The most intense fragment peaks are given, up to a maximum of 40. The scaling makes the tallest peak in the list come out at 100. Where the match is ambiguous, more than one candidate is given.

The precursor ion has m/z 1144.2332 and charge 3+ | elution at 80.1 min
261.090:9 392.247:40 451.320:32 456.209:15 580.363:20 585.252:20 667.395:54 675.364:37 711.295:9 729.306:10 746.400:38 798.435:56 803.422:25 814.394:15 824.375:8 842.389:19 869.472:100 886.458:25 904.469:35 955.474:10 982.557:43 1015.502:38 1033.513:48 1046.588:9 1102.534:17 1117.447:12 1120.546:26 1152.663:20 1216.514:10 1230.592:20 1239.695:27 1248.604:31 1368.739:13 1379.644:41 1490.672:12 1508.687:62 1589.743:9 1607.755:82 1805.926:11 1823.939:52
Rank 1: (tmtpro)-SPGEAGTESQMEVPTEQESGLIAMSEK(tmtpro), 99%
Elemental formula: C131[13C]14H238N32[15N]4O54S2 | Backbone bonds with an ion: 20 of 26 | Order not fixed by the main ion series: P2-E4, P14-Q17, G20-L21
Fragment annotation:
261.090 9 internal ME
392.247 40 b1
451.320 32 y1
456.209 15 internal PTEQ
580.363 20 y2
585.252 20 internal PTEQE
667.395 54 y3
675.364 37 b4
711.295 9 ?
729.306 10 ?
746.400 38 b5
798.435 56 y4
803.422 25 b6
814.394 15 ?
824.375 8 ?
842.389 19 ?
869.472 100 y5
886.458 25 b7-H2O
904.469 35 b7
955.474 10 ?
982.557 43 y6
1015.502 38 b8-H2O
1033.513 48 b8
1046.588 9 ?
1102.534 17 b9-H2O
1117.447 12 ?
1120.546 26 b9
1152.663 20 y8
1216.514 10 ?
1230.592 20 b10-H2O
1239.695 27 y9
1248.604 31 b10
1368.739 13 y10
1379.644 41 b11
1490.672 12 b12-H2O
1508.687 62 b12
1589.743 9 b13-H2O
1607.755 82 b13
1805.926 11 y14-H2O
1823.939 52 y14

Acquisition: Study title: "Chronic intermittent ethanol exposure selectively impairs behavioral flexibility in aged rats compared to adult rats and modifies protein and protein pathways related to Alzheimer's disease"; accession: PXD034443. The sample analysed here came from Rattus norvegicus. Recorded for this sample: material: hippocampus; time: young adult (8 weeks old at start); tmt mix: ethanol gavage and water gavage rats; fraction: 11. For digestion, trypsin was used. The instrument was Q Exactive HF.